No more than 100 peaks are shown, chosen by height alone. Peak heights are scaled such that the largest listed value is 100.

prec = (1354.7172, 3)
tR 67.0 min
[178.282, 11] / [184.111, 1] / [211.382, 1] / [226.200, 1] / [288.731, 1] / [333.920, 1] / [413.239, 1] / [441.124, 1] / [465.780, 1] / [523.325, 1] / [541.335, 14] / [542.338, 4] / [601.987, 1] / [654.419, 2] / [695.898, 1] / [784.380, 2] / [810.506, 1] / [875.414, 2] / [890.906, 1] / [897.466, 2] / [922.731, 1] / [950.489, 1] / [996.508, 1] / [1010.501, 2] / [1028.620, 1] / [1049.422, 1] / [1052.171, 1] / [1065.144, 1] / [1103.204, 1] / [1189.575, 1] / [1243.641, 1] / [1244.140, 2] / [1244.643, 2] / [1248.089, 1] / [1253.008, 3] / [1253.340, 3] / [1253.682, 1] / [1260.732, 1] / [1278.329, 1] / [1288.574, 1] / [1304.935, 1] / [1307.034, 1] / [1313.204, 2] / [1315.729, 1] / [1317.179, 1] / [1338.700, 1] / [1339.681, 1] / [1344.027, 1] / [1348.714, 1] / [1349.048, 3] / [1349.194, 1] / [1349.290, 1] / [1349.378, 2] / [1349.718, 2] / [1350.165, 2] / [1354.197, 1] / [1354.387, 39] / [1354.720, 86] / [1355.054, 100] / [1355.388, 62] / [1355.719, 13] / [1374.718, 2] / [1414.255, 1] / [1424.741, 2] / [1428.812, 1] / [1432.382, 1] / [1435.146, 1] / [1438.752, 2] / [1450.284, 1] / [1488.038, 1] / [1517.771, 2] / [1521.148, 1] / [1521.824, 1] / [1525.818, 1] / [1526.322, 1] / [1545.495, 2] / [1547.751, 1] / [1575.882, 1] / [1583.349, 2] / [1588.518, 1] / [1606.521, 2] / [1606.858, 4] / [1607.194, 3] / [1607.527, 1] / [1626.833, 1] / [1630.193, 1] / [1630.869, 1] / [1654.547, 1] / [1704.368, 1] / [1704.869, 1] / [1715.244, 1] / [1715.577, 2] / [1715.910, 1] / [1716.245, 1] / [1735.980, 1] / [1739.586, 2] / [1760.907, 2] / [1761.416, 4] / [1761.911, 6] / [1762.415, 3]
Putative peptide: AAYPIHMIDNIVTPSMAGHPSAIVFLTADAFGVLPPISK - about even / AAYPIHMINNIVTPSMAGHPSAIVFLTADAFGVLPPISK as its M+1 isotope - less likely
Observed mass: 4061.130 Da
Peak labels for the first candidate:
parent+++ iso1 1355.054
parent+++ 1354.720
parent+++ iso2 1355.388
y5 541.335
parent+++ iso3 1355.719
y5 iso1 542.338
y36+++ 1253.008
y36+++ iso1 1253.340
parent-H2O+++ iso1 1349.048
b7 784.380
b29++ 1517.771
b19++ 1010.501
parent-H2O+++ iso3 1349.718
y6 654.419
b8 897.466
y31++ 1583.349
parent-H2O+++ iso2 1349.378
b27++ 1424.741
y8 810.506
y5-H2O 523.325
b12 1338.700
y32-H2O++ 1630.869
b31++ 1626.833
y15 1575.882
y30++ iso1 1526.322
y36+++ iso2 1253.682
y13 1315.729
parent-H2O+++ 1348.714
y30++ 1525.818
y10 1028.620
y14 1428.812

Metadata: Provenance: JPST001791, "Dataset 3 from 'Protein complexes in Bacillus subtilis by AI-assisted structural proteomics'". This sample is of Bacillus subtilis subsp. subtilis str. 168 origin. The sample: strain: 168; material: cells, soluble proteome; treatment: in-cell crosslinking with DSSO; extract: crosslinked peptides enriched by cation exchange and size exclusion chromatography. Peptides were generated by digestion with trypsin. The instrument was Orbitrap Fusion Lumos.